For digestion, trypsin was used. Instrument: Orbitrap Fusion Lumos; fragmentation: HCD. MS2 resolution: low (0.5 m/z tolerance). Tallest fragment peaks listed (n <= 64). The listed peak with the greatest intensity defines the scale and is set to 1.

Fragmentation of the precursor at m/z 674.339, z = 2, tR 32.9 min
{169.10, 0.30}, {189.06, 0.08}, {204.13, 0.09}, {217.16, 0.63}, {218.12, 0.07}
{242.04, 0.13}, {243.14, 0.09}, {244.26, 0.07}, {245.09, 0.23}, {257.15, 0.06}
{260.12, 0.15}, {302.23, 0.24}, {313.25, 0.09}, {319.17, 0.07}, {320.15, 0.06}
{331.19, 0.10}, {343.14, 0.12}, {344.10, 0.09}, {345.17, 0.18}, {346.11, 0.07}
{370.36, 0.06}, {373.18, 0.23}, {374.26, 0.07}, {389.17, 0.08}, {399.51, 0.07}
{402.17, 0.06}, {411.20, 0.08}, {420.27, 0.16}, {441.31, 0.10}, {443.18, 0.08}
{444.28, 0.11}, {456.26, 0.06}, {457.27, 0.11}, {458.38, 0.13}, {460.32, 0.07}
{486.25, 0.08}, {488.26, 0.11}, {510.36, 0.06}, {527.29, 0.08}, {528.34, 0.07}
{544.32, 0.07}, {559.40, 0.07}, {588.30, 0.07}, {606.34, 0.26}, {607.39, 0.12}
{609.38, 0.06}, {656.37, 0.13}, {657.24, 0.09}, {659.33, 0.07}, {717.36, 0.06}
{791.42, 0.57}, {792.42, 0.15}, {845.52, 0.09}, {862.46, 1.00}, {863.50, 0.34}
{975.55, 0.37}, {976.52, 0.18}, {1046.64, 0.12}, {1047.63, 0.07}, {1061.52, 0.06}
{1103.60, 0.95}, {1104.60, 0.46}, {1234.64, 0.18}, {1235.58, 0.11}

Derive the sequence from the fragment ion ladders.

The 2+ precursor ion, m/z 674.339, has neutral mass 1346.663 Da.

Beginning at water plus a proton (19.018), read the y ions from the C-terminus:
y2 204.13: +185.11 = a gap (could be A + N, or G + K/Q, in either order)
y3 319.17: +115.04 = D
y4 420.27: +101.10 = T
y5 606.34: +186.07 = W
y7 791.42: +185.08 = a gap (could be A + N, or G + K/Q, in either order)
y8 862.46: +71.04 = A
y9 975.55: +113.09 = L/I
y10 1046.64: +71.09 = A
y11 1103.60: +56.96 = G
y12 1234.64: +131.04 = M
What remains between the final y ion and the whole peptide (MH+)? 113.03 = L/I

b fragments, read from the N-terminus, starting with one proton (1.007):
b2 245.09: +244.08 = a gap (could be D + E, or F + P, or L/I + M, or M(+15.99) + P, in either order)
b3 302.23: +57.14 = G
b4 373.18: +70.95 = A
b5 486.25: +113.07 = L/I

From these steps alone: LMGALA(185.08 Da)WTD(185.11 Da). Read L as L or I.

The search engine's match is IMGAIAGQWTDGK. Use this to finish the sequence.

GQ accounts for the 185.08 gap (calc. 185.080).
GK accounts for the 185.11 gap (calc. 185.116).
Peptide mass: 1346.665 Da (calculated).

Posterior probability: 99%
Peak identities: y8 (862.46), y11 (1103.60), a2 (217.16), y7 (791.42), y11 iso1 (1104.60), y9 (975.55), y8 iso1 (863.50), y5 (606.34), b3 (302.23), b2 (245.09), b4 (373.18), y12 (1234.64), a4 (345.17), y9 iso1 (976.52), y4 (420.27), y7 iso1 (792.42), a5 (458.38), y10 (1046.64), y5 iso1 (607.39), y9(2+) (488.26), y12 iso1 (1235.58), y2 (204.13), y8-NH3 (845.52), b5 (486.25), y3 (319.17), b4 iso1 (374.26), y5-H2O (588.30), y10 iso1 (1047.63), y4-H2O (402.17), y6-NH3 (717.36)